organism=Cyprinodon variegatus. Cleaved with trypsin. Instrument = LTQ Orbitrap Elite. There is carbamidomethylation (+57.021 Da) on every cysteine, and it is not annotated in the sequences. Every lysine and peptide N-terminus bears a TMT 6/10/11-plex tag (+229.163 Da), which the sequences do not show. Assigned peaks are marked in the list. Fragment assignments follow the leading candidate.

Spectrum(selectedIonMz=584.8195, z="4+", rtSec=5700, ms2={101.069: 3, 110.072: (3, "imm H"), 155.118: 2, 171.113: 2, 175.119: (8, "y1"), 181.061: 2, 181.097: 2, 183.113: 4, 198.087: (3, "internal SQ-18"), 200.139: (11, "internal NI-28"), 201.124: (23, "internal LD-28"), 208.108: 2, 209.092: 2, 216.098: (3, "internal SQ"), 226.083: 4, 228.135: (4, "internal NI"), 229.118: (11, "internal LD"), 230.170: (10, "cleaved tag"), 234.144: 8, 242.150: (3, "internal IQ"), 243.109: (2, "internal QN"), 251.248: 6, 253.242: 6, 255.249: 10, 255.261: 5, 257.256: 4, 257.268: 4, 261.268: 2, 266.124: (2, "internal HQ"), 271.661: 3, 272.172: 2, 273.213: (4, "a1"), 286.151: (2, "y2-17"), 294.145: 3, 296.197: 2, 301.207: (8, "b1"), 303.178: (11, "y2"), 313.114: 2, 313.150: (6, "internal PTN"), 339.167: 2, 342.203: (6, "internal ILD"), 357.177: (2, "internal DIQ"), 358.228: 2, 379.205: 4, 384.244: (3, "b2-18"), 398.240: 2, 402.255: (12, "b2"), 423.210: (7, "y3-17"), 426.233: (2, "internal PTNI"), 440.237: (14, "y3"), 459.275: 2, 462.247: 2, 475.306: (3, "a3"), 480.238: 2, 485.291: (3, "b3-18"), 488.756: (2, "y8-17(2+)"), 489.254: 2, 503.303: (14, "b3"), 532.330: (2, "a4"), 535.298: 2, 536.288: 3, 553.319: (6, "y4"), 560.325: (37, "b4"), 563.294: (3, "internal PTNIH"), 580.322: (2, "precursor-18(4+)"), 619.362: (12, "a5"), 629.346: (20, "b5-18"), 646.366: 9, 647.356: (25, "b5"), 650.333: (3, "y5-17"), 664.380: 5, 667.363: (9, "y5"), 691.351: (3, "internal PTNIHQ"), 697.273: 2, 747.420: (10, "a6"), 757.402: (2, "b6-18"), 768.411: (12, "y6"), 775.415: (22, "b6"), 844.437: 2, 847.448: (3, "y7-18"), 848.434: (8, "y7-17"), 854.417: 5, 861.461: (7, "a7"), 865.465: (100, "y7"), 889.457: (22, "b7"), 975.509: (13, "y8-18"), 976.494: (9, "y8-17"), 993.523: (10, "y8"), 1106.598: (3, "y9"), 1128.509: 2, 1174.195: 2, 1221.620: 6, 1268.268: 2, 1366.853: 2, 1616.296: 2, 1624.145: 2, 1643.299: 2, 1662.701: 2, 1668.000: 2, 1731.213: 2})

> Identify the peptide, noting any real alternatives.
* ATTGSQNILDIQPTNIHQR (confidence 99%)

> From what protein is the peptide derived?
Fructose-1,6-bisphosphatase 1 (A0A3Q2C6C7), residues 319 to 337 (shared; other genes: 1).

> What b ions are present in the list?
b1, b2, b3, b4, b5, b6 and b7.

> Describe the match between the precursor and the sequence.
The calculated m/z comes out at 584.8185, for an error of +1.8 ppm.